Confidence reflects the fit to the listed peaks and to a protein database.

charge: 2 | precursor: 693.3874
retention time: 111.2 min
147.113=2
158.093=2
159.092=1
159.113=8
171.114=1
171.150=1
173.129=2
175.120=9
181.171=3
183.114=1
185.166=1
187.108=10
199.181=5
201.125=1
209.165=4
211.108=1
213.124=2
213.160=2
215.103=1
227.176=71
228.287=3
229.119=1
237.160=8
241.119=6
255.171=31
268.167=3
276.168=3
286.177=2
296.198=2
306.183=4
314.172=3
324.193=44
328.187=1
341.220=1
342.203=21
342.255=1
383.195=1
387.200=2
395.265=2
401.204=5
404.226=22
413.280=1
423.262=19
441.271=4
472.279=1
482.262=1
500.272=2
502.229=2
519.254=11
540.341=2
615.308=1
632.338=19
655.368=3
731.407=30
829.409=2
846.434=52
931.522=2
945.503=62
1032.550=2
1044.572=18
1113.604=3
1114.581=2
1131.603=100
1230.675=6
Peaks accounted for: 175.12 [y1], 276.17 [y2], 404.23 [y3], 519.25 [y4], 632.34 [y5], 731.41 [y6], 846.43 [y7], 945.50 [y8], 1044.57 [y9], 1131.60 [y10], 1230.68 [y11], 255.17 [b2], 342.20 [b3], 441.27 [b4], 540.34 [b5], 655.37 [b6], 158.09 [y1-NH3], 387.20 [y3-NH3], 502.23 [y4-NH3], 615.31 [y5-NH3], 829.41 [y7-NH3], 1114.58 [y10-NH3], 237.16 [b2-H2O], 324.19 [b3-H2O], 423.26 [b4-H2O], 227.18 [a2], 413.28 [a4], 159.11 [internal VS-CO], 185.17 [internal VI-CO], 187.11 [internal VS], 201.13 [internal ID-CO], 213.16 [internal VI], 215.10 [internal VD], 229.12 [internal ID], 268.17 [internal VSV-H2O], 286.18 [internal VSV], 314.17 [internal VVD], 328.19 [internal DVI], 401.20 [internal SVVD]
Proposed peptide: (ac)-LVSVVDVIDQTR, 0.80
Neutral mass: 1384.760 Da

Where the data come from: The specimen is from Bombyx mori. Sample conditions: material: whole animal; time: pupa, day 3 post-pupation; stage: pupa. enzyme=trypsin. Mass spectrometer Orbitrap Exploris 480, fragmentation HCD.